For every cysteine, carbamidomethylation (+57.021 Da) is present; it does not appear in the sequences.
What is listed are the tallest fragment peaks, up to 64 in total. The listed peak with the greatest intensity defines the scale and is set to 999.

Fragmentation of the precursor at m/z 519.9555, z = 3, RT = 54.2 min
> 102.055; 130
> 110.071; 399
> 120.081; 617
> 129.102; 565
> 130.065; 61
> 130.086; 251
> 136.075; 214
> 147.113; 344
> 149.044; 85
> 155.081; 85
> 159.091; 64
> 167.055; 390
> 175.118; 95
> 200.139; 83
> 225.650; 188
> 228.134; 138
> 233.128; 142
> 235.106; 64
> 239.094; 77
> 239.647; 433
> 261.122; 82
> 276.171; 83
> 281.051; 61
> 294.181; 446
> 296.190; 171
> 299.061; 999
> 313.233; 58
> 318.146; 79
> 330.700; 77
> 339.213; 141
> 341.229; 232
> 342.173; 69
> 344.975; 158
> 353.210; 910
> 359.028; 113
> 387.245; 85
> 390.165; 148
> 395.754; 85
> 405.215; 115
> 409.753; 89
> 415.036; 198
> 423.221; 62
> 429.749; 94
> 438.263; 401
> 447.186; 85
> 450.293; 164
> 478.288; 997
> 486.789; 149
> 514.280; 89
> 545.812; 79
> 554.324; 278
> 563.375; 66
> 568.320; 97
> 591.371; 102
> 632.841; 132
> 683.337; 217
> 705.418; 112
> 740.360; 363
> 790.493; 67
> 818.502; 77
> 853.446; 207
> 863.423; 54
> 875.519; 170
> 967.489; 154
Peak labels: 147.113 -> y1 +K, 294.181 -> y2 +F, 423.221 -> y3 +E, 683.337 -> y5 +PY, 342.173 -> y5++, 740.360 -> y6 +G, 853.446 -> y7 +L, 967.489 -> y8 +N, 341.229 -> b3 +RLA, 478.288 -> b4 +H, 239.647 -> b4++, 591.371 -> b5 +L, 296.190 -> b5++, 705.418 -> b6 +N, 353.210 -> b6++, 818.502 -> b7 +L, 409.753 -> b7++, 875.519 -> b8 +G, 438.263 -> b8++, 486.789 -> b9++ +P, 568.320 -> b10++ +Y, 632.841 -> b11++ +E, 129.102 -> y1-H2O, 130.086 -> y1-NH3, 276.171 -> y2-H2O, 405.215 -> y3-H2O, 429.749 -> b8-NH3++, 313.233 -> a3, 450.293 -> a4, 563.375 -> a5, 514.280 -> precursor-NH3+++, 155.081 -> int. GP, 200.139 -> int. LN-CO, 228.134 -> int. LN, 233.128 -> int. PY-CO, 261.122 -> int. PY, 318.146 -> int. GPY, 390.165 -> int. PYE, 447.186 -> int. GPYE, 102.055 -> immonium E, 110.071 -> immonium H, 120.081 -> immonium F, 136.075 -> immonium Y
Peptide: RLAHLNLGPYEFK - very strong, 99%
Elemental formula: C73H112N20O18 | Calculated monoisotopic mass: 1556.8463 Da | Precursor error: -1.1 ppm | Matched intensity: 74% | Protein: Spermatogenesis-associated protein 6 (SPATA6, Q9NWH7) | Location: 236-248 | Neutral mass: 1556.845 Da

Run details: Biological source: Homo sapiens. Experimental condition: material: ejaculated spermatozoa. Proteins were digested with trypsin. Fragmentation = HCD.